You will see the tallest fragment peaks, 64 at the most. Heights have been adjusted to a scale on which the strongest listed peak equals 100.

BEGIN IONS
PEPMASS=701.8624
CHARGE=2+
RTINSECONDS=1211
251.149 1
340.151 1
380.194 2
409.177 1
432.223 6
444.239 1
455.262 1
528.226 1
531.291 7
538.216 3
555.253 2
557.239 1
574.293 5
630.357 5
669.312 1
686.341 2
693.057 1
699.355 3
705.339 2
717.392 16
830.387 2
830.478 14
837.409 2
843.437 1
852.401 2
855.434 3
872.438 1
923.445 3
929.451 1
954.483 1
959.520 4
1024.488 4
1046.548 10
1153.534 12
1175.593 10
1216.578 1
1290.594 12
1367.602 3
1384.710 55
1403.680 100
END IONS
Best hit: QVESELSVVQER
Confidence: 99%
Other candidates: -
Molecular formula: C58H99N17O23 | Theoretical neutral mass: 1401.7100 Da | Backbone bonds with an ion: 8 of 11 | Observed mass: 1401.710 Da | Stretches of unproven order: Q1-V2, Q10-R12
What each peak is:
340.151,b3-NH3
432.223,y3
531.291,y4
630.357,y5
669.312,b6-NH3
686.341,b6
717.392,y6
830.478,y7
872.438,b8
954.483,b9-NH3
959.520,y8
1046.548,y9
1175.593,y10

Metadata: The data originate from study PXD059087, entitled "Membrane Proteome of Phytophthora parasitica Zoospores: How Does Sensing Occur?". Derived from Phytophthora nicotianae. Experimental condition: material: zoospore flagella membrane fraction; time: zoospore stage; medium: V8 liquid medium, then 2% water agar for 7 days, zoospores released in water; extract: membrane-enriched (Mem-PER), SDS-PAGE gel band in-gel tryptic digest. Proteolysis: trypsin. Mass spectrometer: timsTOF Pro.